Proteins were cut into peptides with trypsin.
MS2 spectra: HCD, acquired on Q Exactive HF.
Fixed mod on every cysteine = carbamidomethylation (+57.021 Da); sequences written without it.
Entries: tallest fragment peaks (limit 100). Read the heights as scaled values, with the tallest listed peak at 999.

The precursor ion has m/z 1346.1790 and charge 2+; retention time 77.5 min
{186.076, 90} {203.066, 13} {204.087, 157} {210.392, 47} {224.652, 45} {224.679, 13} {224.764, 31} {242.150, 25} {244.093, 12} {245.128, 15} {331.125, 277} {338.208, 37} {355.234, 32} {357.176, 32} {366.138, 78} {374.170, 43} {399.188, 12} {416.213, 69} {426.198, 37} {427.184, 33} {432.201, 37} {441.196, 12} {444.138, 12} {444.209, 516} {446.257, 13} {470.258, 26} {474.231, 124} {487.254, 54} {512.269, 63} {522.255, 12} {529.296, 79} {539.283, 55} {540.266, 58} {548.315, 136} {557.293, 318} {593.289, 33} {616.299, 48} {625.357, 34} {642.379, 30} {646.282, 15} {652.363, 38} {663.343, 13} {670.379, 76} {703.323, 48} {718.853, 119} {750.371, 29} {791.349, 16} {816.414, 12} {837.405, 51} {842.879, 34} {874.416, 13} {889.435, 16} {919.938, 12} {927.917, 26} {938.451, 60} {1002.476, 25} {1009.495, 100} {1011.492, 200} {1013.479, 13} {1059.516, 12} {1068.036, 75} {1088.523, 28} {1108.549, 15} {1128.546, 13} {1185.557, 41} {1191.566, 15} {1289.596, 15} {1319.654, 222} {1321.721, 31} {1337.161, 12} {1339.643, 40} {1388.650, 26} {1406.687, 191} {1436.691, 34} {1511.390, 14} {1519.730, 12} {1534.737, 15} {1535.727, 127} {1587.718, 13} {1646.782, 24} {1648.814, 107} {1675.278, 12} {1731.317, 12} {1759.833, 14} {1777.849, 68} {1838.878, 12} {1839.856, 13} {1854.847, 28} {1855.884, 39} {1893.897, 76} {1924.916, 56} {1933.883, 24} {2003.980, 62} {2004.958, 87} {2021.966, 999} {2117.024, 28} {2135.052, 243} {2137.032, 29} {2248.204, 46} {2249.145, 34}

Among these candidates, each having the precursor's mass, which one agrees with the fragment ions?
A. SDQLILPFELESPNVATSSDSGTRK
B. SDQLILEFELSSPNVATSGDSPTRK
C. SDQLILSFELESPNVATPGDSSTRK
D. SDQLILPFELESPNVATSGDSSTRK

Final answer: A, SDQLILPFELESPNVATSSDSGTRK. Matched b and y fragment ions: 23 for A, 9 for B, 10 for C and 21 for D.

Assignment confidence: 0.99
Fragment assignments:
203.066 → b2
242.150 → int(QL)
244.093 → int(DQ)
245.128 → int(PF)
331.125 → b3
355.234 → int(QLI)
357.176 → int(DQL)
374.170 → int(PFE)
416.213 → a4
426.198 → b4-H2O
427.184 → b4-NH3
444.209 → b4
470.258 → int(DQLI)
487.254 → int(LPFE)
529.296 → a5
539.283 → b5-H2O
540.266 → b5-NH3
548.315 → y5
557.293 → b5
616.299 → int(PFELE)
642.379 → a6
652.363 → b6-H2O
663.343 → y6
670.379 → b6
750.371 → y7
837.405 → y8
889.435 → y17²⁺
938.451 → y9
1002.476 → y19-H2O²⁺
1009.495 → y10
1011.492 → y19²⁺
1059.516 → y20-NH3²⁺
1068.036 → y20²⁺
1108.549 → y11
1319.654 → y13
1337.161 → precursor-H2O²⁺
1406.687 → y14
1535.727 → y15
1648.814 → y16
1759.833 → y17-H2O
1777.849 → y17
1924.916 → y18
2003.980 → y19-H2O
2004.958 → y19-NH3
2021.966 → y19
2135.052 → y20